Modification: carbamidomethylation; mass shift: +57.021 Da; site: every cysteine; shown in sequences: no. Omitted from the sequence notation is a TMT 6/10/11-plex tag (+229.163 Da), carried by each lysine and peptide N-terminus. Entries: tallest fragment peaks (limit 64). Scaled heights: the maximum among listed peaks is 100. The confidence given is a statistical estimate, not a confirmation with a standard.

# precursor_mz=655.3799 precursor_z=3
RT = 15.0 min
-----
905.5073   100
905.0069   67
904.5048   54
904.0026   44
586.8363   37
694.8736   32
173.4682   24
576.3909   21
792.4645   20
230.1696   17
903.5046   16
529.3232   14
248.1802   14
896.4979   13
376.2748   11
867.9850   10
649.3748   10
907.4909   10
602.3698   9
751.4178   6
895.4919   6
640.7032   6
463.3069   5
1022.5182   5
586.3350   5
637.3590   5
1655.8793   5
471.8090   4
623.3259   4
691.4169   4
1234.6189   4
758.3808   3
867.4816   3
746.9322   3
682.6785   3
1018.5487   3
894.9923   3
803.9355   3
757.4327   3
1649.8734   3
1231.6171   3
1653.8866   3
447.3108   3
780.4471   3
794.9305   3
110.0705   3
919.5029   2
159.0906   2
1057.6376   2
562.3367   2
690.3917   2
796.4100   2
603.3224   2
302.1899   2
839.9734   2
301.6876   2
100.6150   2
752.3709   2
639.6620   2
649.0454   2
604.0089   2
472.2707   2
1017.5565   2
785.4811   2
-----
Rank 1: GGQLKDDTDLSK - very high
Mods: only the fixed ones | Molecular formula: C76[13C]12H149N18[15N]3O28 | Monoisotopic mass: 1963.1195 Da | Mass error: -0.8 ppm | Share of listed intensity explained: 32% | Taxon: Chaetomium thermophilum | Stretches of unproven order: G1-Q3
Assignments: b7++ = 586.84, b9++ = 694.87, y3 = 576.39, y5 = 792.46, whole tag = 230.17, b6++ = 529.32, y1 = 376.27, parent-H2O+++ = 649.37, y6 = 907.49, b10++ = 751.42, y2 = 463.31, y7 = 1022.52, b8++ = 637.36, b5++ = 471.81, y4 = 691.42, y9++ = 746.93, b11++ = 794.93, b6 = 1057.64, y8++ = 690.39, b3 = 472.27

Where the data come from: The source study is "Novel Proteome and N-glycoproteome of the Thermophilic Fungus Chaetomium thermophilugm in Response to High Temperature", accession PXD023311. The specimen is from Thermochaetoides thermophila. Sample conditions: strain: CGMCC 3.17990; material: mycelium; medium: CCM medium; time: 3 days growth; temperature: 30, 50 and 55 °C mixed in one TMT set; fraction: 13. Cleaved with trypsin. Measured on Q Exactive Plus (HCD).